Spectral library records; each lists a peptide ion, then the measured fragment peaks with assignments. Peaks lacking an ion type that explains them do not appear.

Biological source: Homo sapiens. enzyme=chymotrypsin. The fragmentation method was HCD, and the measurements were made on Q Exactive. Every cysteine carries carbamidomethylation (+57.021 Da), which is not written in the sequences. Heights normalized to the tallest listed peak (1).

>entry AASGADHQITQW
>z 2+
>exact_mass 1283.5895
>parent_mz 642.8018
143.082 <0.55> = b2, 159.091 <0.55> = imm(W), 205.097 <1.00> = y1, 212.103 <0.17> = b3-H2O, 230.113 <0.81> = b3, 315.145 <0.68> = y2-H2O,
316.128 <0.70> = y2-NH3, 333.155 <0.25> = y2, 417.176 <0.24> = y3-NH3, 467.722 <0.18> = b10-H2O++, 610.257 <0.29> = b7, 738.313 <0.87> = b8,
823.405 <0.18> = a9, 833.387 <0.15> = b9-H2O, 851.400 <0.99> = b9, 934.437 <0.67> = b10-H2O, 952.448 <0.48> = b10, 1062.495 <0.25> = b11-H2O,
1080.506 <0.52> = b11, 1142.523 <0.13> = y10
Certainty: 99%